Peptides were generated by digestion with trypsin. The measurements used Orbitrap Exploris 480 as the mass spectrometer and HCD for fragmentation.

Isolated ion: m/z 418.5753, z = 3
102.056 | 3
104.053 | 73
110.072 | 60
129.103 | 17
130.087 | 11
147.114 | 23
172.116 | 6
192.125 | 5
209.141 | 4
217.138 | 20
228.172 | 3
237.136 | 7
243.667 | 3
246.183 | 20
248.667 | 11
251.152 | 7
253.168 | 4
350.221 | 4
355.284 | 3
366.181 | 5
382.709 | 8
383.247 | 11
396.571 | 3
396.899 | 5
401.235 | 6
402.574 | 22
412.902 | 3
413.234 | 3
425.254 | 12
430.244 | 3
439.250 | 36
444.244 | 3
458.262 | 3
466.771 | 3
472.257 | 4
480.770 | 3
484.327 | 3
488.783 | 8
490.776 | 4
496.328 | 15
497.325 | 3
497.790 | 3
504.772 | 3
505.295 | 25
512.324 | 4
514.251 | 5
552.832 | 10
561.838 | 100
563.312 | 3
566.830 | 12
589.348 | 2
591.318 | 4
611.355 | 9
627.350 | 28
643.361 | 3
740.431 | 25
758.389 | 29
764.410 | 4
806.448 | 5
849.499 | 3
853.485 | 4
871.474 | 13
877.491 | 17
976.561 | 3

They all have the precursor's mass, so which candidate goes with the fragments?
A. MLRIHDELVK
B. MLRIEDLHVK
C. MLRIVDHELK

B (MLRIEDLHVK). b and y ions matched in the spectrum: 7 for A, 15 for B and 5 for C.

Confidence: 99%
Assigned peaks: 147.114 y1; 246.183 y2; 383.247 y3; 192.125 y3^2; 496.328 y4; 248.667 y4^2; 611.355 y5; 853.485 y7; 505.295 y8^2; 561.838 y9^2; 401.235 b3; 643.361 b5; 758.389 b6; 871.474 b7; 504.772 b8^2; 129.103 y1-H2O; 130.087 y1-NH3; 228.172 y2-H2O; 552.832 y9-H2O^2; 217.138 a2; 412.902 precursor-NH3^3; 209.141 int. HV-CO; 237.136 int. HV; 251.152 int. LH; 350.221 int. LHV; 366.181 int. DLH; 512.324 int. LRIE; 102.056 Imm-E; 104.053 Imm-M; 110.072 Imm-H; 413.234 precursor-NH3^3 isotope